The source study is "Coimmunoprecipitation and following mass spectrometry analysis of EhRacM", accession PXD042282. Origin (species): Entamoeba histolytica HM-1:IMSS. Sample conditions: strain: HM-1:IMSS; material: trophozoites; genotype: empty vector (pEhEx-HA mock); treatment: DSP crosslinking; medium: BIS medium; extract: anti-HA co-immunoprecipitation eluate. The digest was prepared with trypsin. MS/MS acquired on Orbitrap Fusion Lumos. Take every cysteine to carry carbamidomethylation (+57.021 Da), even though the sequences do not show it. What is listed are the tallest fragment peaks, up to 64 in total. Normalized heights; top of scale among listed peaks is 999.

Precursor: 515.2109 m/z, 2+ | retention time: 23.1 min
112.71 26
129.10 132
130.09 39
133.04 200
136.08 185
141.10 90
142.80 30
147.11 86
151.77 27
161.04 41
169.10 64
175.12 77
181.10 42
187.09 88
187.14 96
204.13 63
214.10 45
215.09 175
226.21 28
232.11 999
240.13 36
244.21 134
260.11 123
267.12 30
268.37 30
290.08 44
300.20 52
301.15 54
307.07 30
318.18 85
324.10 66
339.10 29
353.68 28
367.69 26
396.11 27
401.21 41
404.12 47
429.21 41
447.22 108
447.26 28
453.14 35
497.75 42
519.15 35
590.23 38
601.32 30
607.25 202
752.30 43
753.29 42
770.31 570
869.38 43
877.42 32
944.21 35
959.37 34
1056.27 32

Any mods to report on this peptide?
The answer is no.

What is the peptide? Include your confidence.
1. CVYCENGK (99%)

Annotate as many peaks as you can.
232.11 -> a_2, 770.31 -> y_6, 607.25 -> y_5, 133.04 -> a_1, 136.08 -> imm(Y), 129.10 -> y_1-H2O, 260.11 -> b_2, 447.22 -> y_4, 147.11 -> y_1, 318.18 -> y_3, 324.10 -> internal-YC, 204.13 -> y_2, 301.15 -> y_3-NH3, 404.12 -> internal-CEN, 290.08 -> internal-CE, 752.30 -> y_6-H2O, 869.38 -> y_7, 753.29 -> y_6-NH3, 429.21 -> y_4-H2O, 130.09 -> y_1-NH3, 590.23 -> y_5-NH3, 453.14 -> internal-YCE

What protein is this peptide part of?
Gal/GalNAc lectin subunit Igl2 (EHI_065330, C4M6L0), residues 86 to 93.